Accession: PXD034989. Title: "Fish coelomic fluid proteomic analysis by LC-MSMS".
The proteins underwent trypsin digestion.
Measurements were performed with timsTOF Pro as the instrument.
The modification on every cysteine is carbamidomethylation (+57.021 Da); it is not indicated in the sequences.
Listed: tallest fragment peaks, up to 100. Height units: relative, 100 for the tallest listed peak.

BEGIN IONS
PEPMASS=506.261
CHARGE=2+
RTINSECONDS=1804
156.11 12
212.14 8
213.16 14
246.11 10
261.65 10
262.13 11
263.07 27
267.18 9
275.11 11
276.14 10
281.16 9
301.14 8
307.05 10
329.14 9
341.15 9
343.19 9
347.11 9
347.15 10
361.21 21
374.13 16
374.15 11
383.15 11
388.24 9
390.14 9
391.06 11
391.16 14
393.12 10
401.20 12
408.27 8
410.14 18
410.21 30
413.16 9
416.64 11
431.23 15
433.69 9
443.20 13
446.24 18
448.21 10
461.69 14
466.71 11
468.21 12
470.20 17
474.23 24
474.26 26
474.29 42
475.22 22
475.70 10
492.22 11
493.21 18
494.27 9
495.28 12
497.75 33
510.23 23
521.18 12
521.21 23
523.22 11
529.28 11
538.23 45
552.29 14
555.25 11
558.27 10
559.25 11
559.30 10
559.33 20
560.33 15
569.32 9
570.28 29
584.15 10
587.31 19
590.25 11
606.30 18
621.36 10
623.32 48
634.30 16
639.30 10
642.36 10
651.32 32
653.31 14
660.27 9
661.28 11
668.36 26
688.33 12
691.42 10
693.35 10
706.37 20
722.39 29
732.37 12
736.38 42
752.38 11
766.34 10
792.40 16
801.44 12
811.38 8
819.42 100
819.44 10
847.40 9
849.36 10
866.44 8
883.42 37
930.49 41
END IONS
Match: KM(ox)DFIVDK - 99%
Molecular formula: C45H74N10O14S | Explained intensity: 36% | Bonds covered: 6 of 7 | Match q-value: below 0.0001 | Source protein: Serpin domain-containing protein (A0A8C9YKK6) | Location: 217-224 | Neutral mass: 1010.507 Da | Stretches of unproven order: D7-K8
Peak labels: 212.14 -> b(2)-CH4SO, 262.13 -> y(2), 276.14 -> b(2), 343.19 -> y(3)-H2O, 361.21 -> y(3), 374.13 -> b(3)-NH3, 391.16 -> b(3), 410.14 -> internal-M(ox)DF, 474.23 -> b(4)-CH4SO, 474.29 -> y(4), 497.75 -> p-NH3 2+, 521.21 -> b(4)-NH3, 523.22 -> internal-M(ox)DFI, 538.23 -> b(4), 621.36 -> y(5), 623.32 -> a(5), 634.30 -> b(5)-NH3, 651.32 -> b(5), 732.37 -> b(6)-H2O, 736.38 -> y(6), 819.42 -> y(7)-CH4SO, 847.40 -> b(7)-H2O, 883.42 -> y(7)